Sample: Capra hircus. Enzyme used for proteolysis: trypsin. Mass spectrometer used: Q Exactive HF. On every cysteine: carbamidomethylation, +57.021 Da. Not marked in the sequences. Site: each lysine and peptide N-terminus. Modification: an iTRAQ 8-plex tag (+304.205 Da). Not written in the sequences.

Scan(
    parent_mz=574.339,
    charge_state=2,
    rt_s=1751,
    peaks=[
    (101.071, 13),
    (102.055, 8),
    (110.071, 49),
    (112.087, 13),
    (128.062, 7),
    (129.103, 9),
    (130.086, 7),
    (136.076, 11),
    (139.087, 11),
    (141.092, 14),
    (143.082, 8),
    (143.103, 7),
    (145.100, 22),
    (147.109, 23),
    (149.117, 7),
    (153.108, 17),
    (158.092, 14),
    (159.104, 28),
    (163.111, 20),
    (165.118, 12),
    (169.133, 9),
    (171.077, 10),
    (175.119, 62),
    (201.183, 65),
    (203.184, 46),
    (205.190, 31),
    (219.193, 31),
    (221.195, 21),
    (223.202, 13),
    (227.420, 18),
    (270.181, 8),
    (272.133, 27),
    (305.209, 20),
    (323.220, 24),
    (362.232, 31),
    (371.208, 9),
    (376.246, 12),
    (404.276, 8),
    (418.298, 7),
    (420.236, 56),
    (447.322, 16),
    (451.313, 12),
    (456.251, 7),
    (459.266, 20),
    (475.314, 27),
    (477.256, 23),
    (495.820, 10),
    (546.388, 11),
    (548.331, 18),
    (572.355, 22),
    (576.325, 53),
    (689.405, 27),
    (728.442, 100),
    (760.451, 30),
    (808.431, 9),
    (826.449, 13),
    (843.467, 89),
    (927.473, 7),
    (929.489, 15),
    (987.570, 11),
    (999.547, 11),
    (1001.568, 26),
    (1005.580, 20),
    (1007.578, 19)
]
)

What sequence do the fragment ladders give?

For the precursor at m/z 574.339 in charge state 2+, the neutral mass is 1146.663 Da.

y series | from C-terminus | start H2O + H+ (19.018):
y1 175.119: +156.101 = R
y 459.266: +284.147 = possibly F + H, or Q + R (order not shown)
y 572.355: +113.089 = L/I
y 728.442: +156.087 = possibly R, or G + V (order not shown)
Taking the last y ion from MH+ leaves 419.23 = D with the terminal +304.21

With a proton (1.007) as the starting point, the b ladder from the N-terminus reads:
b1 420.236: +419.229 = D with the terminal +304.21
b2 477.256: +57.020 = G
b3 576.325: +99.069 = V
b4 689.405: +113.080 = L/I
b5 760.451: +71.046 = A
Going from the last b ion to the whole peptide (MH+ minus water): 369.21 = a gap that this step does not resolve

The complement of y 175.119 lies 213.11 from b 760.451: possibly G + R, or N + V (order not shown)

Reading, N- to C-terminus: DGVLA(213.11 Da)R (unresolved stretches are given as masses). Each L may be isoleucine.

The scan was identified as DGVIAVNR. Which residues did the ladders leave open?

213.11 = VN (calculated 213.111)
Calculated mass 1146.666 Da; observed 1146.663 Da.

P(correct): 98%
Fragment annotation:
Imm-R-NH3: 112.09
y1-NH3: 158.09
y1: 175.12
int GVI: 270.18
y2-NH3: 272.13
tag ion: 305.21
y3-NH3: 371.21
b1: 420.24
y4: 459.27
b2: 477.26
a3: 548.33
y5: 572.36
b3: 576.33
b4: 689.41
y7: 728.44
b5: 760.45